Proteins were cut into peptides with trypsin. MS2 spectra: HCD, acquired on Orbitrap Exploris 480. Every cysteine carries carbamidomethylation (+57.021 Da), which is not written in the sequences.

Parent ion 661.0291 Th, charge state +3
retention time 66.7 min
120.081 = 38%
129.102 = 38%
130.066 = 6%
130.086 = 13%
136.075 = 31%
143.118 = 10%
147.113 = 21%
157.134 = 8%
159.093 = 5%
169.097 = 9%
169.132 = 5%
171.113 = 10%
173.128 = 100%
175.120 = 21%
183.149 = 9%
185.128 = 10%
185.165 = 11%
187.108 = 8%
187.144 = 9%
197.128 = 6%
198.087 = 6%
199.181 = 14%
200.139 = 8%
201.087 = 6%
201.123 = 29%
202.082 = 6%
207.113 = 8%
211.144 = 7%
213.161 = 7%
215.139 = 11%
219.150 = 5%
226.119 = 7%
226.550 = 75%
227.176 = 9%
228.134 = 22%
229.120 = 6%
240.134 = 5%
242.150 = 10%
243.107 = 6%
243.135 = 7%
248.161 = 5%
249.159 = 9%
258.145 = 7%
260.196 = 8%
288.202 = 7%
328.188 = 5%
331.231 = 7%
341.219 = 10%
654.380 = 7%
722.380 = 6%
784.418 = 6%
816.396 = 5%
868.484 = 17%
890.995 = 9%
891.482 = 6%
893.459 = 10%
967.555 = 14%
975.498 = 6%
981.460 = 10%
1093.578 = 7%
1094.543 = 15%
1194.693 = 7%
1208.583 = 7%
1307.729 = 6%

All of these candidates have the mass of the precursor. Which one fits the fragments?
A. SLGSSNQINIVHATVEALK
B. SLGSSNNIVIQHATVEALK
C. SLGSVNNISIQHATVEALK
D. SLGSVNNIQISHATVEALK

A, SLGSSNQINIVHATVEALK.

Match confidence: secure, 99%
Fragment matches: 173.128 [a2], 129.102 [y1-H2O], 201.123 [b2], 147.113 [y1], 868.484 [y8], 967.555 [y9], 130.086 [y1-NH3], 341.219 [int. INI], 260.196 [y2], 654.380 [y12++], 258.145 [b3], 1194.693 [y11], 331.231 [y3], 240.134 [b3-H2O]